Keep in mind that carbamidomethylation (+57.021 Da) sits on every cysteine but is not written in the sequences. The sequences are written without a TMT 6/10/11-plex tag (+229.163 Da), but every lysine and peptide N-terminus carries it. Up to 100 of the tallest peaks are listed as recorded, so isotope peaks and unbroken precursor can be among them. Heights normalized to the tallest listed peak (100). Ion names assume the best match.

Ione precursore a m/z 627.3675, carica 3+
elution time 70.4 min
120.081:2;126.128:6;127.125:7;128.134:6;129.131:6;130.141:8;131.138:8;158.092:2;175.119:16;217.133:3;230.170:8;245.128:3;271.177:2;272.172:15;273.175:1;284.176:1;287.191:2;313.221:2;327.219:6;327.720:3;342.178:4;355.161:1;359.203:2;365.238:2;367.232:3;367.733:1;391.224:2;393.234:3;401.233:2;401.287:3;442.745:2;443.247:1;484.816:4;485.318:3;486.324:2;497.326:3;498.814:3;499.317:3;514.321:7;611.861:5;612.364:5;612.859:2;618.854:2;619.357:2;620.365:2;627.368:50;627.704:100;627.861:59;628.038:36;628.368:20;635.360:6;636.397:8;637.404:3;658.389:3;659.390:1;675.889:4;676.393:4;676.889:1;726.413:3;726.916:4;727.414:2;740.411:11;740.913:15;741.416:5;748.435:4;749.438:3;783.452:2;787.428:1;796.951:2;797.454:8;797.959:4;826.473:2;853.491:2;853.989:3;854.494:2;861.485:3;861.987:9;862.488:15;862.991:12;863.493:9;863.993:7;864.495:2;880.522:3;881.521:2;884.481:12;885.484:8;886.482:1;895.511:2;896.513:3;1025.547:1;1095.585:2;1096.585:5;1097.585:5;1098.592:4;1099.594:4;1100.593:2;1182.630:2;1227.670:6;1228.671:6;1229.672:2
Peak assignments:
m/z 175.119: y(1)
m/z 401.287: y(3)
m/z 658.389: y(5)
m/z 787.428: y(6)
m/z 884.481: y(7)
m/z 442.745: y(7)++
m/z 1227.670: y(10)
m/z 797.454: y(13)++
m/z 287.191: b(1)
m/z 497.326: b(3)
m/z 327.219: b(4)++
m/z 498.814: b(7)++
m/z 611.861: b(9)++
m/z 675.889: b(10)++
m/z 740.411: b(11)++
m/z 796.951: b(12)++
m/z 853.491: b(13)++
m/z 158.092: y(1)-NH3
m/z 271.177: y(2)-NH3
m/z 636.397: b(4)-NH3
m/z 367.232: b(5)-NH3++
m/z 880.522: b(6)-NH3
m/z 627.368: precursor+++
m/z 355.161: int(PEQ)
m/z 120.081: imm(F)
m/z 230.170: tag ion
m/z 126.128: tag reporter
m/z 127.125: tag reporter
m/z 128.134: tag reporter
m/z 129.131: tag reporter
m/z 130.141: tag reporter
m/z 131.138: tag reporter
m/z 327.720: b(4)++ 13C
m/z 367.733: b(5)-NH3++ 13C
m/z 443.247: y(7)++ 13C
m/z 499.317: b(7)++ 13C
m/z 612.364: b(9)++ 13C
m/z 627.704: precursor+++ 13C
m/z 628.038: precursor+++ 13C2
m/z 628.368: precursor+++ 13C3
m/z 637.404: b(4)-NH3 13C
m/z 659.390: y(5) 13C
m/z 676.393: b(10)++ 13C
m/z 676.889: b(10)++ 13C2
m/z 740.913: b(11)++ 13C
m/z 741.416: b(11)++ 13C2
m/z 797.959: y(13)++ 13C
m/z 853.989: b(13)++ 13C
m/z 854.494: b(13)++ 13C2
m/z 881.521: b(6)-NH3 13C
m/z 885.484: y(7) 13C
m/z 886.482: y(7) 13C2
m/z 1228.671: y(10) 13C
m/z 1229.672: y(10) 13C2
Leading candidate: GPLRPFVPEQELLR (prob. 99%)
Monoisotopic mass: 1879.0883 Da
Error: -4.0 ppm
Explained intensity: 65%
Backbone bonds with an ion: 10 of 13
Observed mass: 1879.081 Da

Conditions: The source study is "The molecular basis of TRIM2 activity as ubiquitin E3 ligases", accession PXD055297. The study's record names Homo sapiens and Mus musculus. Conditions of this sample: method: TMT isobaric labelling, high pH reversed-phase fractionation, nanoLC-MS/MS DDA; fraction: fraction 3. Proteolysis: trypsin. Precursors were fragmented using HCD.